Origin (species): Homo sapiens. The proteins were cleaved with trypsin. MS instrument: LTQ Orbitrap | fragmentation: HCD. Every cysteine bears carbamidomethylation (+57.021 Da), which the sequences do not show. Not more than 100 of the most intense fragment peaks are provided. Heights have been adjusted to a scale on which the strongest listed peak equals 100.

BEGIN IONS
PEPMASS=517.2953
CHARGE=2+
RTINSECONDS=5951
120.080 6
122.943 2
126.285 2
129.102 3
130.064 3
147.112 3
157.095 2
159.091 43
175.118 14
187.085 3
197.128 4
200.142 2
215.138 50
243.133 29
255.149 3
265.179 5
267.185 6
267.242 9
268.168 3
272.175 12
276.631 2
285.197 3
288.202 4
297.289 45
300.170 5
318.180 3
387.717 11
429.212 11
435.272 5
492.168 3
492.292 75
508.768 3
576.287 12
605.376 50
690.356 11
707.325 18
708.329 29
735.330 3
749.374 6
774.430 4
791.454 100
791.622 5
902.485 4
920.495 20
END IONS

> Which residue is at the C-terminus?
Arginine (R).

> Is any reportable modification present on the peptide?
No reportable modification.

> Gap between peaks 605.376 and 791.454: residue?
Measured gap 186.078 versus residue mass 186.079: a match to tryptophan (W).

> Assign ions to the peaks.
| m/z | ion |
|---|---|
| 120.08 | imm. F |
| 159.09 | imm. W |
| 175.12 | y1 |
| 215.14 | a2 |
| 243.13 | b2 |
| 272.18 | int. WL-CO |
| 288.20 | y2 |
| 300.17 | int. WL |
| 318.18 | int. LGF |
| 387.72 | y6-NH3^2+ |
| 429.21 | b3 |
| 435.27 | y3 |
| 492.29 | y4 |
| 605.38 | y5 |
| 774.43 | y6-NH3 |
| 791.45 | y6 |
| 902.49 | y7-H2O |
| 920.50 | y7 |

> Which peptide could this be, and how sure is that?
{"LEWLGFIR": 0.99}

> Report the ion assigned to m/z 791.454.
Ion y6 is the peak at m/z 791.454: the last 6 residues (WLGFIR), charge 1+.

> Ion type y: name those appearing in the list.
y1, y2, y3, y4, y5, y6 and y7.